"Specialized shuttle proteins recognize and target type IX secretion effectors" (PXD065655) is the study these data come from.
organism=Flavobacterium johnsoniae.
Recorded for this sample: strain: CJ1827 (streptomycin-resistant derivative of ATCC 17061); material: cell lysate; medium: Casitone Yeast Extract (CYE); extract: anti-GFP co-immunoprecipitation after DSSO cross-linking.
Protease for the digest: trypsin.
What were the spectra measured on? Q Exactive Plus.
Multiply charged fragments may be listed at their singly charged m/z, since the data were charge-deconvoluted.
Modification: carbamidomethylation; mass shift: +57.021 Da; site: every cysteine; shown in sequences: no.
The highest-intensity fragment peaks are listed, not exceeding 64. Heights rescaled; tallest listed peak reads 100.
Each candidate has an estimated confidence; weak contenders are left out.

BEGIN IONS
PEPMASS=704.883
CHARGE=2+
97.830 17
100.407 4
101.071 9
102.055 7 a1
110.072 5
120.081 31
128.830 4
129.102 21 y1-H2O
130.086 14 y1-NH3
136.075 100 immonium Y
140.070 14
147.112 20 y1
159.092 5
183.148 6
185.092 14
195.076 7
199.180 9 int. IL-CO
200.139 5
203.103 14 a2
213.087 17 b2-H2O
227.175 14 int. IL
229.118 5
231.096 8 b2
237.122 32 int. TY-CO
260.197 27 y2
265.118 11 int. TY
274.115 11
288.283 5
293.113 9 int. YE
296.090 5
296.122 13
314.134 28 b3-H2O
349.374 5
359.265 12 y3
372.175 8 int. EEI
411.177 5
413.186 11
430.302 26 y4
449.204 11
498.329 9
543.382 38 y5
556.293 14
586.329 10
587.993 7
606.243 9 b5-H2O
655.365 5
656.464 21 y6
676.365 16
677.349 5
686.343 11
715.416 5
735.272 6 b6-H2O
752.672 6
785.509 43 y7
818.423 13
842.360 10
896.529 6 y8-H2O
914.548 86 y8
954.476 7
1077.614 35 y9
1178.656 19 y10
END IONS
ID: ETTYEEILAVLK - very high
Formula: C64H105N13O22
Calculated mass: 1407.7497 Da
Intensity explained: 68%
Bond coverage: 10 of 11
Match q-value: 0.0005
Measured neutral mass: 1407.751 Da
Order not shown by the fragments: E1-T2